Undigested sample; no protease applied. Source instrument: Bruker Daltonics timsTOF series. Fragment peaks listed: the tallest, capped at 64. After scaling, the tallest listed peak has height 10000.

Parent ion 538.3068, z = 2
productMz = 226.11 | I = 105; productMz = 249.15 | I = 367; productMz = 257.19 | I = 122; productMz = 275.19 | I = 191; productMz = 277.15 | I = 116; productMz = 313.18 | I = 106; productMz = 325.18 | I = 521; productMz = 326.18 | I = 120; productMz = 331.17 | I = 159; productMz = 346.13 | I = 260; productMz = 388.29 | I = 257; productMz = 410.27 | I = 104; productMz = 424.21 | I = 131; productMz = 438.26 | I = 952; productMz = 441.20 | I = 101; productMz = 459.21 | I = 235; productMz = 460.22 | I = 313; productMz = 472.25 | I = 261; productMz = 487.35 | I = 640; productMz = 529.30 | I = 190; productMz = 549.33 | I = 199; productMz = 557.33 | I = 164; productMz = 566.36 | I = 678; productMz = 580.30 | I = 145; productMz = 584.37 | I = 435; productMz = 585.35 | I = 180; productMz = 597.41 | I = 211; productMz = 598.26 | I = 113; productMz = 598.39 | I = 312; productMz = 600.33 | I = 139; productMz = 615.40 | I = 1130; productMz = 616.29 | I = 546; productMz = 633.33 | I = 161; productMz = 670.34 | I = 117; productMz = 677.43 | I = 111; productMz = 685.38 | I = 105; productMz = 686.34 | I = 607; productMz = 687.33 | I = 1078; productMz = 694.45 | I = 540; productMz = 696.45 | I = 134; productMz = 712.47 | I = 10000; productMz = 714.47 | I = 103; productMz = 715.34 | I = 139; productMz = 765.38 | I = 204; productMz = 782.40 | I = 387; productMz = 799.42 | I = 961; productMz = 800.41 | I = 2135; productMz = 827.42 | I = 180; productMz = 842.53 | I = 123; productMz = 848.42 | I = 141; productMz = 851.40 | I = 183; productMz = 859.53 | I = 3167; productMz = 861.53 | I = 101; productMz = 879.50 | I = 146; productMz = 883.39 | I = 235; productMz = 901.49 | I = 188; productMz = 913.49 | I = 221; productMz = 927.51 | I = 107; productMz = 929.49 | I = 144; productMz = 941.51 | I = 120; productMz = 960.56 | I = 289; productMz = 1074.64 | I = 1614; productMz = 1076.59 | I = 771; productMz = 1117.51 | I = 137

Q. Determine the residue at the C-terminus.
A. Lysine (K).

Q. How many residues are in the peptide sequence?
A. It contains 9 residues.

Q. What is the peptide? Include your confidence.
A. DTFPQVLKK 0.99

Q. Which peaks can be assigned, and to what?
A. {"internal-PQ": 226.11, "y(2)-H2O": 257.19, "internal-PQV": 325.18, "internal-PQV iso1": 326.18, "b(3)-H2O": 346.13, "y(3)": 388.29, "internal-PQVL": 438.26, "internal-FPQV": 472.25, "y(4)": 487.35, "prec-H2O++": 529.30, "internal-PQVLK": 566.36, "y(5)-NH3": 598.39, "y(5)": 615.40, "b(6)-H2O": 670.34, "y(6)": 712.47, "y(7)-NH3": 842.53, "y(7)": 859.53, "a(8)": 901.49, "b(8)": 929.49, "y(8)": 960.56}

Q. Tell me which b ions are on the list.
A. b8.

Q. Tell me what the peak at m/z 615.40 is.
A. The peak at m/z 615.40 is the ion y(5), which here means the last 5 residues (QVLKK), charge 1+.

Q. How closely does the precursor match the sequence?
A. Taking 538.3109 as the calculated m/z, the error equals -7.7 ppm.